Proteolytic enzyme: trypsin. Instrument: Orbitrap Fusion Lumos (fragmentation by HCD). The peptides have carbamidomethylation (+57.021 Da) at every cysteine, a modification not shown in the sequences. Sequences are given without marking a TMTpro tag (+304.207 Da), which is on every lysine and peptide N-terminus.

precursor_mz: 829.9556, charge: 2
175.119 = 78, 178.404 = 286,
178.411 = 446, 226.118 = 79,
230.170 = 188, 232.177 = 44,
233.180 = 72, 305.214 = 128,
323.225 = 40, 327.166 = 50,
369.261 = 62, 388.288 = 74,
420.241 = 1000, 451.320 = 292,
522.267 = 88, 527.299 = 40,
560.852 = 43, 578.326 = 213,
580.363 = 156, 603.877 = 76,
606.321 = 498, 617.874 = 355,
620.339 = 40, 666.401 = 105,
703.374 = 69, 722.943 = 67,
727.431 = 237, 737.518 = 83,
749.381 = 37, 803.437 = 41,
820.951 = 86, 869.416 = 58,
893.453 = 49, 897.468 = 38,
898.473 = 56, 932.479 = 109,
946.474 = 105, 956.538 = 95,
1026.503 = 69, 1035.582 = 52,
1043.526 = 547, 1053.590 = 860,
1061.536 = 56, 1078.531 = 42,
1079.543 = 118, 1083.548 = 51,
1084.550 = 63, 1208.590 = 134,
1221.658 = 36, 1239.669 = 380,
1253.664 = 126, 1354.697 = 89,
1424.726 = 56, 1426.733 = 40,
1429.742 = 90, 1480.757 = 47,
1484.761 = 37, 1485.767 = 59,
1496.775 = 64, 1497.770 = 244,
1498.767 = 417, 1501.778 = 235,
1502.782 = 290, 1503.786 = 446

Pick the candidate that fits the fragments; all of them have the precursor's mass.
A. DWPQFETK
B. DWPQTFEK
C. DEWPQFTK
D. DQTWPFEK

Candidate B.

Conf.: 0.98
Assigned peaks: 226.12 (int. PQ), 305.21 (intact tag), 327.17 (int. PQT), 420.24 (b1), 451.32 (y1), 527.30 (y6++), 578.33 (a2), 580.36 (y2), 606.32 (b2), 620.34 (y7++), 703.37 (b3), 727.43 (y3), 820.95 (precursor-H2O++), 932.48 (b5), 956.54 (y5), 1035.58 (y6-H2O), 1053.59 (y6), 1061.54 (b6-H2O), 1079.54 (b6), 1208.59 (b7), 1221.66 (y7-H2O), 1239.67 (y7)